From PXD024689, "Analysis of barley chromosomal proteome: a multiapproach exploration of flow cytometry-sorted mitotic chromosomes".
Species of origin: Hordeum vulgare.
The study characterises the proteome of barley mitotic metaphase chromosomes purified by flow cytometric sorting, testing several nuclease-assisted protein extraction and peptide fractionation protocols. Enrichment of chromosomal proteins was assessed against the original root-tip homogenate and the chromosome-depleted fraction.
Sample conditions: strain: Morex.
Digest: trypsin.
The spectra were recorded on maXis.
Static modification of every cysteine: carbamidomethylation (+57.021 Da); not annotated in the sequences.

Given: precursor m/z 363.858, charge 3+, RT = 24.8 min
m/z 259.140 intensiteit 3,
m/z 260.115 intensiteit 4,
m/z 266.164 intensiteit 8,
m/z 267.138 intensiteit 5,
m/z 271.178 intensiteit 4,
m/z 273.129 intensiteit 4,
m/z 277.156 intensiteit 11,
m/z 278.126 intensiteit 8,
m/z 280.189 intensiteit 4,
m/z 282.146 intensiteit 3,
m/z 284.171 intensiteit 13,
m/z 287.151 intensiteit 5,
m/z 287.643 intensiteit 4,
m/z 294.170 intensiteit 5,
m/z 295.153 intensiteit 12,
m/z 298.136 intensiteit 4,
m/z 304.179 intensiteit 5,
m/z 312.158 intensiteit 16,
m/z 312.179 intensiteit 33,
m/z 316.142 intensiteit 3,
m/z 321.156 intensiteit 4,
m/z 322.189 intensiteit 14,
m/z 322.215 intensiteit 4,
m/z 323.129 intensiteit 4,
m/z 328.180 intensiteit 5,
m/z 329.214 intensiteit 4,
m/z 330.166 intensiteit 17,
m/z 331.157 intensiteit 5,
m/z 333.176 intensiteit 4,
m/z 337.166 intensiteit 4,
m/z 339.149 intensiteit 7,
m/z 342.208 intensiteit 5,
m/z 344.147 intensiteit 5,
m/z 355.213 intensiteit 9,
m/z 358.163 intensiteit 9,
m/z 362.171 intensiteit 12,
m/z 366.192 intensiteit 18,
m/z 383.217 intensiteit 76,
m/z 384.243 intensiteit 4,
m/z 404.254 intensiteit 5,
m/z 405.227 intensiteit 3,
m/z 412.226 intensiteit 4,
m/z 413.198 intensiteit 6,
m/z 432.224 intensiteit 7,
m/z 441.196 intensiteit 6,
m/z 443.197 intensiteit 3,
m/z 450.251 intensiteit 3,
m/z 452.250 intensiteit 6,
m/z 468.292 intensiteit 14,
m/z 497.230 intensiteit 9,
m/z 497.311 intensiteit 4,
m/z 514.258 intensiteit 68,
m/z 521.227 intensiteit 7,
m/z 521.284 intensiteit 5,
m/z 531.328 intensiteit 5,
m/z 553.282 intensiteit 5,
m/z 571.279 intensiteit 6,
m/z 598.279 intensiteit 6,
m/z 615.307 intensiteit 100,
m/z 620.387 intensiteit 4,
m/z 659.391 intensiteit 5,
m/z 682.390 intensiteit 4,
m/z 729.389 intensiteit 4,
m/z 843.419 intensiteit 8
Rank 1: FVDLTMAHR
Estimated probability: 99%
Theoretical neutral mass: 1088.5437 Da
Intensity explained: 59%
Bonds covered: 6 of 8
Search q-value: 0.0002
Measured neutral mass: 1088.552 Da
Residues whose order the peaks leave open: F1-V2, H8-R9
Identified fragments: {"615.307": "y5", "383.217": "y3", "514.258": "y4", "312.179": "y2", "366.192": "y3-NH3", "330.166": "int. DLT", "312.158": "int. DLT-H2O", "295.153": "y2-NH3", "362.171": "b3", "497.230": "y4-NH3", "843.419": "y7", "441.196": "int. TMAH", "598.279": "y5-NH3", "294.170": "y2-H2O"}